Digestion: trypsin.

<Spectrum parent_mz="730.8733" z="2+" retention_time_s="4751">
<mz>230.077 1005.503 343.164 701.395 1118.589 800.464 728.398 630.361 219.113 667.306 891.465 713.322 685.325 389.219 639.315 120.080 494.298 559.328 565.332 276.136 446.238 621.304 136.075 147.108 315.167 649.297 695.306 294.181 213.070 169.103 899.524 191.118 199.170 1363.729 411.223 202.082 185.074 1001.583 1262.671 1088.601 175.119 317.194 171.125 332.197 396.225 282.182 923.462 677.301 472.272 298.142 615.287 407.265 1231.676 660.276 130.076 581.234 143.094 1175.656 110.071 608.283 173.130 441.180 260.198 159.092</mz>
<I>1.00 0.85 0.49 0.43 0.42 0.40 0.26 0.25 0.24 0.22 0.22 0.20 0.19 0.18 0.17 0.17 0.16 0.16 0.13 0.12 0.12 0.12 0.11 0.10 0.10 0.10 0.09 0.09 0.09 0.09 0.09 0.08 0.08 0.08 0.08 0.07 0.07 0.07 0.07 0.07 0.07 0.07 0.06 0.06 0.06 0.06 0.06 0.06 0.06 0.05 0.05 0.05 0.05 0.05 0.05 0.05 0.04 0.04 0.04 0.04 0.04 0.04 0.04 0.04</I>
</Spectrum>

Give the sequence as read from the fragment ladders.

The neutral mass of the precursor (m/z 730.8733, 2+) is 1459.732 Da.

y ions, from the C-terminus, starting at water plus a proton (19.018):
y2 294.181: +275.163 = possibly F + K
y3 407.265: +113.084 = L/I
y4 494.298: +87.033 = S
y5 565.332: +71.034 = A
y6 728.398: +163.066 = Y
y7 891.465: +163.067 = Y
y8 1005.503: +114.038 = N
y9 1118.589: +113.086 = L/I
y10 1231.676: +113.087 = L/I
The gap from the last y ion to the whole peptide (MH+) is 229.06, which corresponds to possibly D + N

b fragments, read from the N-terminus, starting with one proton (1.007):
b2 230.077: +229.070 = possibly D + N
b3 343.164: +113.087 = L/I

Combined: (229.070 Da)LLNYYASL(275.163 Da). These steps give only the mass of each gap. Mass does not tell L from I, so L stands for either.

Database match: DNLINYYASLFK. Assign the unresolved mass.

Gap 229.070 -> DN (229.070)
Gap 275.163 -> FK (275.163)
The peptide's calculated mass is 1459.735 Da.

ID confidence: 0.99
What each peak is: immonium F 120.080; immonium Y 136.075; a2 202.082; b2 230.077; y2 294.181; a3 315.167; b3 343.164; y3 407.265; int NYY 441.180; y7^2 446.238; y4 494.298; y5 565.332; y6 728.398; y7 891.465; y8 1005.503; y9 1118.589; y10 1231.676
Looks chimeric with: FAIPAINVTSSSTVVAALEAAR, charge 3, m/z 730.07; its peaks: y1 175.119; b2 219.113; y3 317.194; b3 332.197; y6 630.361; y7 701.395; y8 800.464